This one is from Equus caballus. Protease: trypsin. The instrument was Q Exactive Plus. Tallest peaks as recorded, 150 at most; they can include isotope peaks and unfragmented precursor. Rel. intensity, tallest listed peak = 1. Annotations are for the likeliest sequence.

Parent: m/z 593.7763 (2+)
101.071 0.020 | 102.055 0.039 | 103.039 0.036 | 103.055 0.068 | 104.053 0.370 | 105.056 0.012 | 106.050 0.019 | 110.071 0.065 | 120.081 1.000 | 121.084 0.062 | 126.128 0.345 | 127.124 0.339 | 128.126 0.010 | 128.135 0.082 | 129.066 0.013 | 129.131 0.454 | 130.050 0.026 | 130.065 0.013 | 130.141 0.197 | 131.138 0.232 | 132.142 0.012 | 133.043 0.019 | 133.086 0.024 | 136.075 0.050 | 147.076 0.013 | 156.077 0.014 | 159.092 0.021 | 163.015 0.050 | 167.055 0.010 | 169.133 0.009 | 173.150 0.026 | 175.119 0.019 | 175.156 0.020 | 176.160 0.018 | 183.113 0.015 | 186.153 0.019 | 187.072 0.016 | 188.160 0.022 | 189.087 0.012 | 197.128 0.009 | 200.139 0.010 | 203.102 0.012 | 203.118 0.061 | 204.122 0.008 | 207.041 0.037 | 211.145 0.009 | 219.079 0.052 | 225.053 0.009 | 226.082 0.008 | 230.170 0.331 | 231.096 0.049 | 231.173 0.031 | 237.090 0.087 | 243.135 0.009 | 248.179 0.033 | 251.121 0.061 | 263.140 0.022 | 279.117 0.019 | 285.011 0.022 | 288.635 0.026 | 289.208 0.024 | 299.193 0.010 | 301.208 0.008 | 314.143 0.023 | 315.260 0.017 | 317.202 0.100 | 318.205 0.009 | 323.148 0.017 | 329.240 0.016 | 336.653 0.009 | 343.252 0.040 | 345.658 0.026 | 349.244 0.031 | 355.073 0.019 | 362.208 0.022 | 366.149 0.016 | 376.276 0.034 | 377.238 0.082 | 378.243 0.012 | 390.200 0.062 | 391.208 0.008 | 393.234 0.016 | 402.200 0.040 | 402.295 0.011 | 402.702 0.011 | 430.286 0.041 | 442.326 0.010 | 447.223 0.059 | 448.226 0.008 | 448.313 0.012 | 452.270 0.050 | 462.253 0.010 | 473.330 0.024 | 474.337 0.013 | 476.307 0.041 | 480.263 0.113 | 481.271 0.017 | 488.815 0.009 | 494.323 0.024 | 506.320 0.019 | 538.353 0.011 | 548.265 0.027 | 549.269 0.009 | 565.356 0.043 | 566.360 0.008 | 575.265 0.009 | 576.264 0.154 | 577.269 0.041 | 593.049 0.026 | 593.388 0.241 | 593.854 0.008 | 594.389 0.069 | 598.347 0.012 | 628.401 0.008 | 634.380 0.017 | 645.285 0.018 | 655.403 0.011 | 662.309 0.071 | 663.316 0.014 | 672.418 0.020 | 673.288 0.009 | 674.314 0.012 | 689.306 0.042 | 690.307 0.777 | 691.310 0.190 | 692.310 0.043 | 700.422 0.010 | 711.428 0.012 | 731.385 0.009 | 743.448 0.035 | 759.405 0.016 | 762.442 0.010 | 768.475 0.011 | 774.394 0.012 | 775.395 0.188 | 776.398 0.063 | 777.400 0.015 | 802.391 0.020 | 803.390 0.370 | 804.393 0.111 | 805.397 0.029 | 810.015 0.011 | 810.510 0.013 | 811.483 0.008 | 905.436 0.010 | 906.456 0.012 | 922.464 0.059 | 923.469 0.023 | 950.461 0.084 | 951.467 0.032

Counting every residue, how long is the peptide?
Number of residues: 8.

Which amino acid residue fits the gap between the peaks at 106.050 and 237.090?
The two peaks differ by 131.040; this matches methionine (M), residue mass 131.040.

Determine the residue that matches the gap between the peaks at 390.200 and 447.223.
Gap of 57.023 observed, consistent with residue mass 57.021 for glycine (G).

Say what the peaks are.
imm(E) 102.055
imm(M) 104.053
imm(M) isotope 105.056
y1 106.050
imm(F) 120.081
imm(F) isotope 121.084
reporter ion 126.128
reporter ion 127.124
reporter ion 128.126
reporter ion 128.135
reporter ion 129.131
reporter ion 130.141
reporter ion 131.138
reporter ion isotope 132.142
imm(C(cam)) 133.043
internal-GE 187.072
y2-H2O 219.079
intact tag 230.170
intact tag isotope 231.173
y2 237.090
internal-FM-CO 251.121
internal-FM 279.117
a1 362.208
y3-H2O 366.149
b1 390.200
b2 447.223
b2 isotope 448.226
a3 548.265
a3 isotope 549.269
b3 576.264
b3 isotope 577.269
a4 662.309
a4 isotope 663.316
b4 690.307
b4 isotope 691.310
b4 2nd isotope 692.310
a5 775.395
a5 isotope 776.398
a5 2nd isotope 777.400
b5 803.390
b5 isotope 804.393
b5 2nd isotope 805.397
a6 922.464
a6 isotope 923.469
b6 950.461
b6 isotope 951.467

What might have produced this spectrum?
(tmt)-C(cam)GENLFMS
Est. probability: 0.99

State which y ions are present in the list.
y1 and y2.

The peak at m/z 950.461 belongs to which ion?
m/z 950.461, ion b6, the first 6 residues (CGENLF), charge 1+.

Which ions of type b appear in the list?
b1, b2, b3, b4, b5 and b6.

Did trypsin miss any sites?
None present.